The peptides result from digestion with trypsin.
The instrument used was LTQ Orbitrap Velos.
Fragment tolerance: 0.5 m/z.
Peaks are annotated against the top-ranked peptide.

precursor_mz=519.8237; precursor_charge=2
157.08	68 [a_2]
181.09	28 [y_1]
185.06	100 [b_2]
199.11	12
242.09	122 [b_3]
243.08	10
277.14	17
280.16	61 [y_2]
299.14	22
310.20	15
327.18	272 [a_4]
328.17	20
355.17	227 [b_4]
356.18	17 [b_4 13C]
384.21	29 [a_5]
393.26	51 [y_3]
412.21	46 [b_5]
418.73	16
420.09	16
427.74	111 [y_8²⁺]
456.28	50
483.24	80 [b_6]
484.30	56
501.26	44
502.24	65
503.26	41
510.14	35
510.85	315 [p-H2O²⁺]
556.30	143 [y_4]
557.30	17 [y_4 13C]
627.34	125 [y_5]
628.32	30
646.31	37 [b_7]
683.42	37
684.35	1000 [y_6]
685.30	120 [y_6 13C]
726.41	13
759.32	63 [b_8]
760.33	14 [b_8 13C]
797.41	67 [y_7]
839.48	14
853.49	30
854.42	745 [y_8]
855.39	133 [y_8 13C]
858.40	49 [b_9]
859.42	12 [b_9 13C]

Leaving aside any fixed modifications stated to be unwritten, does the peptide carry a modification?
Yes, record a heavy SILAC label on R10.

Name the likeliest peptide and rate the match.
AIGIGAYLVR[Label:13C(6)] (confidence 0.99)

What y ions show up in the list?
y1, y2, y3, y4, y5, y6, y7 and y8.

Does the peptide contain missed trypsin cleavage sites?
No missed sites.